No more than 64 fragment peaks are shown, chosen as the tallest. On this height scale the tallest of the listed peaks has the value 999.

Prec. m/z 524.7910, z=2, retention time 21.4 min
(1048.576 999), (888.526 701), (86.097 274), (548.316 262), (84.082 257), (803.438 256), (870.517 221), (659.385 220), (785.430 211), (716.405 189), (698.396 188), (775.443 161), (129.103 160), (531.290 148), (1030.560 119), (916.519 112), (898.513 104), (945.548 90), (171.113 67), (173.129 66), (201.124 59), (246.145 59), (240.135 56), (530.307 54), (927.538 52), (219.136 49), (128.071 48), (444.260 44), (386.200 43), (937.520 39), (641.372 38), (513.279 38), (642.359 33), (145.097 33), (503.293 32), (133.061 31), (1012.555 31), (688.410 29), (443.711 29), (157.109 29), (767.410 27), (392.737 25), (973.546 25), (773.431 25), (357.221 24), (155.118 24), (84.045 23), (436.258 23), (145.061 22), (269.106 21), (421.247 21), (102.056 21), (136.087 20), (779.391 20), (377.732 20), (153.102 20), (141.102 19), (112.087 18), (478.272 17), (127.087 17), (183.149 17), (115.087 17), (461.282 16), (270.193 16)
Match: RISSSKGSLGG [0.99]
Modified residues: none
Elemental formula: C42H77N15O16
Precursor error: +0.2 ppm
Explained intensity: 71%
Taxon: Homo sapiens
Measured neutral mass: 1047.567 Da
Order taken from the database: R1-I2
Peak annotations: imm(K-NH3) 84.08, imm(L/I) 86.10, imm(R-NH3) 112.09, y2 133.06, y3 246.15, b2 270.19, b3 357.22, b4 444.26, b10-H2O^2 478.27, a5 503.29, b5-H2O 513.28, b5 531.29, b6-H2O 641.37, b6-NH3 642.36, b6 659.39, a7 688.41, b7-H2O 698.40, b7 716.41, a8 775.44, y9 779.39, b8-H2O 785.43, b8 803.44, a9 888.53, b9-H2O 898.51, b9 916.52, a10 945.55, b10 973.55, p 1048.58

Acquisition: The sample under study is from Homo sapiens. Enamel etched with 1.5 M HCl (three 4-min or one 10-min incubation), dried, desalted on SDB-XC StageTips; nanoLC on 50 cm C18 column, Q Exactive Plus, data-dependent HCD MS/MS. These are peptides measured without any protease digest.